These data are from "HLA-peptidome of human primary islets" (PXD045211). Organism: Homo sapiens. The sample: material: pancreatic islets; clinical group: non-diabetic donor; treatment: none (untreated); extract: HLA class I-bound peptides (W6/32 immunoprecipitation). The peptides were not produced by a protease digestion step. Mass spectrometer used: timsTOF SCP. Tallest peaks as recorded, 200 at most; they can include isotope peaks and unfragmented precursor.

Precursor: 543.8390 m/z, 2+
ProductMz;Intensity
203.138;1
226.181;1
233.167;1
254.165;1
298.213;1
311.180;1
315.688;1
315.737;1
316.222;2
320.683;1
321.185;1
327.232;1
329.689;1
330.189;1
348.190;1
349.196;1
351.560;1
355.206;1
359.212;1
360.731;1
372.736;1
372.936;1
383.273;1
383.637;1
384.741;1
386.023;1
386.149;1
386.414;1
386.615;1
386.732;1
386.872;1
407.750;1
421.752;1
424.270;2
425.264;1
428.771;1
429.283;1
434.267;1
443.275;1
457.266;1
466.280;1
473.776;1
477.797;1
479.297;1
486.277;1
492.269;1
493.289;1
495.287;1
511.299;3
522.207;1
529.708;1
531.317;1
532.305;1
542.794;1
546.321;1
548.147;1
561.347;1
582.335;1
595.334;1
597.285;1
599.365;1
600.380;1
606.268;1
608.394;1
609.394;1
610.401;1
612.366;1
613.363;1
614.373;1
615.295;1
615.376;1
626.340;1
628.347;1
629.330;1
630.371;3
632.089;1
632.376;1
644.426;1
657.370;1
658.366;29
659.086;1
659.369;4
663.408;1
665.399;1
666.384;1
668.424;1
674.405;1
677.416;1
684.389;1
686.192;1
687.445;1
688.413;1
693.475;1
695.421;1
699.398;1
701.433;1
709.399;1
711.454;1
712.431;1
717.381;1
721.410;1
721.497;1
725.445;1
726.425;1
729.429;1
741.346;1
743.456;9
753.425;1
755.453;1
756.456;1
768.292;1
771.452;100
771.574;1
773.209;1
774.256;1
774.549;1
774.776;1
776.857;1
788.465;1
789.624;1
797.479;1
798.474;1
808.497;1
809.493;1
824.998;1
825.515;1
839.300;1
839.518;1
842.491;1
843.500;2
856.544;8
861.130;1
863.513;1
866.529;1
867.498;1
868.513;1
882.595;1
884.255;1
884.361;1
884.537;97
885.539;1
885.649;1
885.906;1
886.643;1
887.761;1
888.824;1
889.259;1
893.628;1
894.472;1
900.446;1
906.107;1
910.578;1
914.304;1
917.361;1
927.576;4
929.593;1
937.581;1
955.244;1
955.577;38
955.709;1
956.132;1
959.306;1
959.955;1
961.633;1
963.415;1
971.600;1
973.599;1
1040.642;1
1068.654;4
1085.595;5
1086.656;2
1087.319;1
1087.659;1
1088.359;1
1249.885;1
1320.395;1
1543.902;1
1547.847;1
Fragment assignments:
b7+: 771.452
b8+: 884.537
b9+: 955.577
b6+: 658.366
a7+: 743.456
a8+: 856.544
b6+ M+1: 659.369
a9+: 927.576
b5+: 511.299
a6+: 630.371
b4+: 424.270
y3+: 316.222
precursor+: 1086.656
b5-H2O+: 493.289
precursor+ M+1: 1087.659
b8+ M+1: 885.539
int LSF: 348.190
b6++: 329.689
y6+: 663.408
y2+: 203.138
b8-NH3+: 867.498
b2+: 254.165
b8-NH3++: 434.267
b6-H2O++: 320.683
y3-H2O+: 298.213
b8-H2O+: 866.529
int LSF M+1: 349.196
b3+: 311.180
b8-NH3+ M+1: 868.513
Shortlist:
  RPGLSFLLAL | 0.99
Theoretical neutral mass: 1085.6597 Da
Error: +3.4 ppm
Matched intensity: 82%
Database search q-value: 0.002
Neutral mass: 1085.663 Da
Order taken from the database: R1-P2